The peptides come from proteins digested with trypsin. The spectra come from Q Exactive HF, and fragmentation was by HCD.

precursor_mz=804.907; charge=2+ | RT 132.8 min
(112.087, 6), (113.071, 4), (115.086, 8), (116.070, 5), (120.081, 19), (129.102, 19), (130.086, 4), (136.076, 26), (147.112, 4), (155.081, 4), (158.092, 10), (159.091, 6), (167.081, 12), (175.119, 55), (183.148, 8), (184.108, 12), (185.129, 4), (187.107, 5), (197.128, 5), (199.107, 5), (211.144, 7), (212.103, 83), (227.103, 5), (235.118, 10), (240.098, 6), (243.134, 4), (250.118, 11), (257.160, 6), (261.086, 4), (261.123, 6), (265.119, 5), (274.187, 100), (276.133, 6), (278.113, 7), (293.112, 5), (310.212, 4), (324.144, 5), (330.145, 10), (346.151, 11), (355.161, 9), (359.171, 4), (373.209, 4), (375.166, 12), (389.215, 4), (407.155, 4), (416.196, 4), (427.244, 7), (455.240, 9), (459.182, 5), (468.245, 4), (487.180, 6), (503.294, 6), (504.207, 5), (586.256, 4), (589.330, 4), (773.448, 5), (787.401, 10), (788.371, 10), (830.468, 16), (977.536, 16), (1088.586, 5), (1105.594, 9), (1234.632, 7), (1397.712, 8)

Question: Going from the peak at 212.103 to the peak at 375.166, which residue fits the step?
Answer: Observed 163.063, residue mass 163.063, matched to tyrosine (Y).

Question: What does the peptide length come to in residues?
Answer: 14 residues long.

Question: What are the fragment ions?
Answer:
- 112.087: R-NH3 immonium
- 120.081: F immonium
- 136.076: Y immonium
- 158.092: y1-NH3
- 175.119: y1
- 184.108: a2
- 185.129: int(AL)
- 212.103: b2
- 250.118: int(NY-CO)
- 257.160: y2-NH3
- 265.119: int(YE-CO)
- 274.187: y2
- 276.133: int(QF)
- 278.113: int(NY)
- 293.112: int(YE)
- 375.166: b3
- 389.215: y3
- 407.155: int(NYE)
- 487.180: b4-NH3
- 504.207: b4
- 589.330: y5
- 773.448: y7
- 830.468: y8
- 977.536: y9
- 1088.586: y10-NH3
- 1105.594: y10
- 1234.632: y11
- 1397.712: y12

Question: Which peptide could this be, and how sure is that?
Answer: PNYEQFGALTVDVR [0.99]

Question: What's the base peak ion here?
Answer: The ion y2 gives the peak at m/z 274.187; it corresponds to the last 2 residues (VR), charge 1+.

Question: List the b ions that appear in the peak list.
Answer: b2, b3 and b4.